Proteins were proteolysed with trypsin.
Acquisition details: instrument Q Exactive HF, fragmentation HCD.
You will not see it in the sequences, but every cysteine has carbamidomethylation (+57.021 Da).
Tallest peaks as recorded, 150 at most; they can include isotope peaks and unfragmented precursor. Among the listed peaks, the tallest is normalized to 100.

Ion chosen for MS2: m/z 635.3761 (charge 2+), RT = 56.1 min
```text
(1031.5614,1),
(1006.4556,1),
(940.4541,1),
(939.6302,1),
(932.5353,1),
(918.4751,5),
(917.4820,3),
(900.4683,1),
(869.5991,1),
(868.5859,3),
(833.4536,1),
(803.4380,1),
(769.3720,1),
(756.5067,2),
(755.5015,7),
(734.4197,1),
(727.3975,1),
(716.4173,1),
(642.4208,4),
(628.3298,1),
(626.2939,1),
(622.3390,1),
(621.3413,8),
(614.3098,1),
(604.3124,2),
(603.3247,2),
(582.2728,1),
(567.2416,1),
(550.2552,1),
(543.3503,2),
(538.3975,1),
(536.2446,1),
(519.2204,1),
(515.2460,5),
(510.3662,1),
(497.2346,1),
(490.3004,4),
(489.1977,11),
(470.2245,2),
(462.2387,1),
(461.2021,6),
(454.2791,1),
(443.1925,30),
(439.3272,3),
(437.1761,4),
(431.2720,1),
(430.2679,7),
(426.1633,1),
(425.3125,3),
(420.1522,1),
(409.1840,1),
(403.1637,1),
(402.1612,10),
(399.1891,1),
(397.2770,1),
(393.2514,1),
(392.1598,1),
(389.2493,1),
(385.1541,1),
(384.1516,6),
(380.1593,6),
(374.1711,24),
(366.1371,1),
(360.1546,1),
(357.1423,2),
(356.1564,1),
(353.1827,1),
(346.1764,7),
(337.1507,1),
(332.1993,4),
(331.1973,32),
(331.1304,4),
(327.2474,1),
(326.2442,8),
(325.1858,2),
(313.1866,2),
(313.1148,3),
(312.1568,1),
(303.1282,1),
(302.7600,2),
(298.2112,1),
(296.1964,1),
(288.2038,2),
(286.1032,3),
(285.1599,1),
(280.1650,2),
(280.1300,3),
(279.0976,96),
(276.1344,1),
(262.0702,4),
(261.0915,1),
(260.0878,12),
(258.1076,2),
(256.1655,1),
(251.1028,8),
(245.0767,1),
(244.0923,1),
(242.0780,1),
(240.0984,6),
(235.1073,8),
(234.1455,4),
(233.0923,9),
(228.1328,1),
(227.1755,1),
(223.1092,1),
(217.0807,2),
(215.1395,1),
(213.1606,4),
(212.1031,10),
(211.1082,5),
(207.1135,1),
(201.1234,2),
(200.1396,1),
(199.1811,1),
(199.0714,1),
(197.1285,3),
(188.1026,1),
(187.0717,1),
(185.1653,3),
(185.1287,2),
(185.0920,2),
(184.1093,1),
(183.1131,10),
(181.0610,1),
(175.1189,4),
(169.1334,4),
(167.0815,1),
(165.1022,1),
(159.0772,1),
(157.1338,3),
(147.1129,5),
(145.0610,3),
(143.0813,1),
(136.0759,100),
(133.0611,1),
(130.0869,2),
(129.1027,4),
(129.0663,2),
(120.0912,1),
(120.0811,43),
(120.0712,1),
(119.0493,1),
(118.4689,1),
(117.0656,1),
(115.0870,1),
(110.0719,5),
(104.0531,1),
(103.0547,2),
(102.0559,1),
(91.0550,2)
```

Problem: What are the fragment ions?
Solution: y1 = 147.1129 | y2 = 234.1455 | y3 = 331.1973 | y4 = 430.2679 | y5 = 543.3503 | y6 = 642.4208 | y7 = 755.5015 | y8 = 868.5859 | y9 = 939.6302 | b2 = 145.0610 | b3 = 260.0878 | b5 = 402.1612 | b6 = 515.2460 | b7 = 628.3298 | b8 = 727.3975 | y1-H2O = 129.1027 | y1-NH3 = 130.0869 | y3-H2O = 313.1866 | b3-H2O = 242.0780 | b4-H2O = 313.1148 | b5-H2O = 384.1516 | b6-H2O = 497.2346 | a2 = 117.0656 | b3 iso1 = 261.0915 | y3 iso1 = 332.1993 | b5-H2O iso1 = 385.1541 | b5 iso1 = 403.1637 | y4 iso1 = 431.2720 | y7 iso1 = 756.5067

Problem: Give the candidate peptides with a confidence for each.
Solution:
#1 SGDAAIIVLVPSK [0.99]

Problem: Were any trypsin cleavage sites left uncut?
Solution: Zero missed sites.

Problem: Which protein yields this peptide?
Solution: Elongation factor 1-alpha 2 (eEF1alpha2, P05303), residues 396 to 408.

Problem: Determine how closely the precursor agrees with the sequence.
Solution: Calc. m/z 635.3743, error +2.9 ppm.

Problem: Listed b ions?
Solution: b2, b3, b5, b6, b7 and b8.